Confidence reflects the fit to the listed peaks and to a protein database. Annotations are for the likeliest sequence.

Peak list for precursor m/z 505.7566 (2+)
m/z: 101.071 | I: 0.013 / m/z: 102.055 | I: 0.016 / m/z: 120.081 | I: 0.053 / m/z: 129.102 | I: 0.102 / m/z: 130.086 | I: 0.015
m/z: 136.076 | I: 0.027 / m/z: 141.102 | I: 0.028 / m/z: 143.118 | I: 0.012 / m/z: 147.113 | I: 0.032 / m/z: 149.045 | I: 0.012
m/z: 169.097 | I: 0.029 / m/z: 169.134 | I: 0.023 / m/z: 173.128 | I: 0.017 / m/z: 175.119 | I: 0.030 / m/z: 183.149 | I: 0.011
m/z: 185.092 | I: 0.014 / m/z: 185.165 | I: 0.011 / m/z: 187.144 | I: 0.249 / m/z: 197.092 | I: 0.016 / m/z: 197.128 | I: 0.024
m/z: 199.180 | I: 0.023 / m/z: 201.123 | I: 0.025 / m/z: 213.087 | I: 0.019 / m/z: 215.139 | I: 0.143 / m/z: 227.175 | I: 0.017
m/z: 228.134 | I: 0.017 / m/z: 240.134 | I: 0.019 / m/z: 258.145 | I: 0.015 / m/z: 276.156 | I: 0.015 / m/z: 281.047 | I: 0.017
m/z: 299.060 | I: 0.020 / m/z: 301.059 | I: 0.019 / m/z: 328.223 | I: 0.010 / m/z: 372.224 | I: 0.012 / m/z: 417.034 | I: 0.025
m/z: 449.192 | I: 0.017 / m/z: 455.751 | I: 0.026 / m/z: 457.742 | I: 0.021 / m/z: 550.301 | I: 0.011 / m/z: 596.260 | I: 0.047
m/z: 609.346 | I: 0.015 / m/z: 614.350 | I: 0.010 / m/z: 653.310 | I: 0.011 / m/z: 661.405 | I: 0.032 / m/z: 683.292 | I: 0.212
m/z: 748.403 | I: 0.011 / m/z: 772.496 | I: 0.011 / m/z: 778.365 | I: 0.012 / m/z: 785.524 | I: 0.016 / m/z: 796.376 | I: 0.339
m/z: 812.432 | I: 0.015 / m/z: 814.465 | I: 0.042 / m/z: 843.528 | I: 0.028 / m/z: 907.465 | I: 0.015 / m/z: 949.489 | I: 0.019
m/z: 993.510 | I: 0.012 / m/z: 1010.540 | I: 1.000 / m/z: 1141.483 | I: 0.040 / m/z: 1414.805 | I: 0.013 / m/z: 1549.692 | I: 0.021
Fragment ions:
m/z 175.119: y1
m/z 449.192: y3
m/z 596.260: y4
m/z 683.292: y5
m/z 796.376: y6
m/z 215.139: b2
m/z 328.223: b3
m/z 778.365: y6-18
m/z 197.128: b2-18
m/z 187.144: a2
m/z 120.081: imm. F
Possible peptides:
* TLLSFNC[Carbamidomethyl]R - 99%
Modifications: carbamidomethylation on C7; Formula: C43H71N13O13S; Error: -2.8 ppm; Matched intensity: 36%; Bond coverage: 5 of 7; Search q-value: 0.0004; Neutral mass: 1009.499 Da; Order not shown by the fragments: T1-L2, N6-C7

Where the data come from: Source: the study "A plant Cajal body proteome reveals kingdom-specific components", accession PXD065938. Sample: Nicotiana benthamiana. Sample details: material: leaf nuclear fractions and isolated Cajal bodies; extract: fluorescence-activated sorted nuclei and particles, crosslink reversed; method: label-free, Orbitrap Exploris 480, top20 HCD; pooled peak list. Enzymatic digestion was performed using trypsin. Peaks come from MaxQuant's processed lists, in which most multiply charged fragments are given as 1+.